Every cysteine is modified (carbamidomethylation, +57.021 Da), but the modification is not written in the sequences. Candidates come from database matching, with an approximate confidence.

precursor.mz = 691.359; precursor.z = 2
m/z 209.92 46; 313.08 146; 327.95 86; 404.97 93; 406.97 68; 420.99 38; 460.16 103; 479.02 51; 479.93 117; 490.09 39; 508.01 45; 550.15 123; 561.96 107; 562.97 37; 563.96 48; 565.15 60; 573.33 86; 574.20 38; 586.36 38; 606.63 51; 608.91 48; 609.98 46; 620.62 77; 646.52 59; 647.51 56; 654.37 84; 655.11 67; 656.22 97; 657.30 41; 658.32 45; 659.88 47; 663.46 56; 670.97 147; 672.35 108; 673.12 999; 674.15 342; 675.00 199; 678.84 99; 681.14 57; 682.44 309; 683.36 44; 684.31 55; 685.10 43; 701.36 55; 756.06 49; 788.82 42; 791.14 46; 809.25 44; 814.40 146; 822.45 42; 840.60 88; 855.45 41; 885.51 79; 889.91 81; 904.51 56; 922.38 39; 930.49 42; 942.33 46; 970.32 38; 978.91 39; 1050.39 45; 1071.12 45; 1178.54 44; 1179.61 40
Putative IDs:
1. EGFYALQLGAGQK - near certain
Mods: none | Chemical formula: C63H96N16O19 | Matched intensity: 23% | Bond coverage: 6 of 12 | Neutral mass: 1380.703 Da
Assigned peaks: 460.16 [y5], 479.02 [b4-18], 550.15 [b5-18], 573.33 [y6], 574.20 [y6 M+1], 682.44 [prec-18^2], 684.31 [y7-17], 701.36 [y7], 809.25 [b7], 814.40 [y8], 885.51 [y9], 904.51 [b8-18], 922.38 [b8], 1050.39 [b10], 1178.54 [y11-17], 1179.61 [y11-17 M+1]

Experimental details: Digestion protease: trypsin. MS/MS fragmentation: CID. Fragment m/z values are accurate only to about 0.5.